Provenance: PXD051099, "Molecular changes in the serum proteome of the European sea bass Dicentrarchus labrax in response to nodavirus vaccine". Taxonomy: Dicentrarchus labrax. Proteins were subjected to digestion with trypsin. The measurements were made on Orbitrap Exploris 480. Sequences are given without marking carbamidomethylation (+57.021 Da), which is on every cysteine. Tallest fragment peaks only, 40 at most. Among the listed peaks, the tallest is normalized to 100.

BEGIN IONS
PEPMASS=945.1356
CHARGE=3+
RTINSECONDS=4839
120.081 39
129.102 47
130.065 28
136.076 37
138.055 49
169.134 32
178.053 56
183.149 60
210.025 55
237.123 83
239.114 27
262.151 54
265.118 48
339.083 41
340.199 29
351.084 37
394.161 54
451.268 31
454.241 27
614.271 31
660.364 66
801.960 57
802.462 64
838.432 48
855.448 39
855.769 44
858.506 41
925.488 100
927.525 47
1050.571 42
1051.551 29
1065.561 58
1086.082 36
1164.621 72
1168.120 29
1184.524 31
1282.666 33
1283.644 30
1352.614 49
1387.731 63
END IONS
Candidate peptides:
1) TYELTTDKSGCATQIVNLTEFSLNK | possible
Observed mass: 2832.385 Da
Peaks accounted for:
237.123 a2+
1164.621 y10+
1065.561 y9+
394.161 b3+
265.118 b2+
838.432 y7+
129.102 y1-H2O+
120.081 imm F
136.076 imm Y